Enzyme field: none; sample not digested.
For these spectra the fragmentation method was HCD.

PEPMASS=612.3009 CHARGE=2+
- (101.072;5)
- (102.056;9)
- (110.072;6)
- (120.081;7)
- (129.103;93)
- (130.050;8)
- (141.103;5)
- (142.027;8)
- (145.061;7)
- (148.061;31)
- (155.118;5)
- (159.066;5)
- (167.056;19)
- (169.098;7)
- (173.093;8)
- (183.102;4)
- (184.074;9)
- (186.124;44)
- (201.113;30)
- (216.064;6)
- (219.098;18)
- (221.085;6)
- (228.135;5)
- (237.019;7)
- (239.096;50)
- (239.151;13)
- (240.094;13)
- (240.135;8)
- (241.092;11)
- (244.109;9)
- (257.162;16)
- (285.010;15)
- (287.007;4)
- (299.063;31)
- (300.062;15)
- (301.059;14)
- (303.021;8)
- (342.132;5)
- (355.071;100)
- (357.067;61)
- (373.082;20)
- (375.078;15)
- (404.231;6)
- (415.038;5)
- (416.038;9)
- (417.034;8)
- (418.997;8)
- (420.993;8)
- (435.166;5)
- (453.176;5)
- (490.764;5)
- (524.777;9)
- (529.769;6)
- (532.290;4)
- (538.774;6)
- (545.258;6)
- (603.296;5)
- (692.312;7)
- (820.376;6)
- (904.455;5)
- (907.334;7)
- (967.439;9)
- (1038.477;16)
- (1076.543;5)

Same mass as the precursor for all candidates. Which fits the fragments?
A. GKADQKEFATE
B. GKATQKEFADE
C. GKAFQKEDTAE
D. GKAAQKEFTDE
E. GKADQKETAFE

It's C: GKAFQKEDTAE. Compare the matched b and y ions: 8 for A, 7 for B, 13 for C, 7 for D and 7 for E.

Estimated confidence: 0.99
Peak assignments: y1 at 148.061, y2 at 219.098, y6 at 692.312, y7 at 820.376, y8 at 967.439, y9 at 1038.477, b2 at 186.124, b3 at 257.162, b4 at 404.231, b5 at 532.290, b8 at 904.455, b10 at 1076.543, b10^2 at 538.774, y1-H2O at 130.050, b2-NH3 at 169.098, b3-H2O at 239.151, b3-NH3 at 240.135, b10-H2O^2 at 529.769, prec-H2O^2 at 603.296, imm. Q at 101.072, imm. E at 102.056, imm. F at 120.081